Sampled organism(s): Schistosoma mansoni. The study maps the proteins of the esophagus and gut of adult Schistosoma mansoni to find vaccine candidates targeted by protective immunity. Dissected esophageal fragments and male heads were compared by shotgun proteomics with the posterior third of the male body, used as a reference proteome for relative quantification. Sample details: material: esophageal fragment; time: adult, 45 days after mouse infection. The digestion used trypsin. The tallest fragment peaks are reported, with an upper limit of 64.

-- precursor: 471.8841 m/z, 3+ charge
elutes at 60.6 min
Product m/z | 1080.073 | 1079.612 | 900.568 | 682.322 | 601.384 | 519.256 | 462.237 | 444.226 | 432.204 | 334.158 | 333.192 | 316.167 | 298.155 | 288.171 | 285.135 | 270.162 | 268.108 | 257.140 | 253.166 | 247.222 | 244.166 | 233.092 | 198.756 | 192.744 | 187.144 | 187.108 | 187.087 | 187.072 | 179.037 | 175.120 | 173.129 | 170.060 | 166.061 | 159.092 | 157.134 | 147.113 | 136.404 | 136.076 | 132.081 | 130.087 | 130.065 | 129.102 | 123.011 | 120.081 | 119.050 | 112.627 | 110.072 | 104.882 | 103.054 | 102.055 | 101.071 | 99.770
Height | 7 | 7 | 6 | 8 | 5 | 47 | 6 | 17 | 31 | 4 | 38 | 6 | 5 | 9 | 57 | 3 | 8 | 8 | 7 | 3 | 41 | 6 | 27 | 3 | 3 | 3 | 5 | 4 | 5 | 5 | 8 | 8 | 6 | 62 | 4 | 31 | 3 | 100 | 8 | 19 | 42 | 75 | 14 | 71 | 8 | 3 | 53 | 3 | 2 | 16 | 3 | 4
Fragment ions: 147.113 [y1 +K] | 333.192 [y2 +W] | 462.237 [y3 +E] | 519.256 [y4 +G] | 682.322 [y5 +Y] | 285.135 [b2 +FH] | 432.204 [b3 +F] | 129.102 [y1-18] | 130.087 [y1-17] | 316.167 [y2-17] | 444.226 [y3-18] | 257.140 [a2] | 187.072 [int GE] | 334.158 [int FW] | 102.055 [immonium E] | 110.072 [immonium H] | 120.081 [immonium F] | 136.076 [immonium Y] | 159.092 [immonium W]
Best candidate: FHFWNYGEWK - 0.99
Mods: none
Calculated monoisotopic mass: 1412.6302 Da
Precursor error: +0.2 ppm
Intensity explained: 70%
Backbone bonds with an ion: 7 of 9
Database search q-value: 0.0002
Observed mass: 1412.630 Da